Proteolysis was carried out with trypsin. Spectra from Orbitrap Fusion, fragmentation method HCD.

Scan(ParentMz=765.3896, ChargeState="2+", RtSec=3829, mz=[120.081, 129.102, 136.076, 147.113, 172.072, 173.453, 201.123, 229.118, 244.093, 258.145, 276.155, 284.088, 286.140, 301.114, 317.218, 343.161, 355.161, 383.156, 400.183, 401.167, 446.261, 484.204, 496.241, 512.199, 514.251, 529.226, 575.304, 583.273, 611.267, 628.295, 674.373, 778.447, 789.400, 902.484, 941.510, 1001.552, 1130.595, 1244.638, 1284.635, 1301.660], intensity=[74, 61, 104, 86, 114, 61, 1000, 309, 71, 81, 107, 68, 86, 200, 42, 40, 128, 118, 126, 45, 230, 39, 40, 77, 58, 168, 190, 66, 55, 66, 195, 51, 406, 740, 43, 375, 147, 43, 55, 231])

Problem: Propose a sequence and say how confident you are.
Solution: DIGNEVLDVEGIEK (prob. 99%)

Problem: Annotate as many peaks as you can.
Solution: y1-H2O at 129.102; y1 at 147.113; int. GN at 172.072; a2 at 201.123; b2 at 229.118; int. NE at 244.093; a3 at 258.145; y2 at 276.155; b3 at 286.140; int. GNE at 301.114; int. NEV at 343.161; b4-NH3 at 383.156; b4 at 400.183; int. DVEG at 401.167; y4 at 446.261; b5-NH3 at 512.199; b5 at 529.226; y5 at 575.304; b6-NH3 at 611.267; b6 at 628.295; y6 at 674.373; y7 at 789.400; y8 at 902.484; y9 at 1001.552; y10 at 1130.595; y11 at 1244.638; y12-NH3 at 1284.635; y12 at 1301.660

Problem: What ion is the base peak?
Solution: The peak at m/z 201.123 comes from a2, that is, the first 2 residues (DI), charge 1+, minus CO.

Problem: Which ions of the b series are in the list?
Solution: b2, b3, b4, b5 and b6.

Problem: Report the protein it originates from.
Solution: Probable ATP-binding protein YbiT (SMUL_2380, A0AA86AMT7, Sulfurospirillum multivorans), residues 316 to 329.

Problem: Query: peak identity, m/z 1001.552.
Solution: The peak at m/z 1001.552 is y9: the last 9 residues (VLDVEGIEK), charge 1+.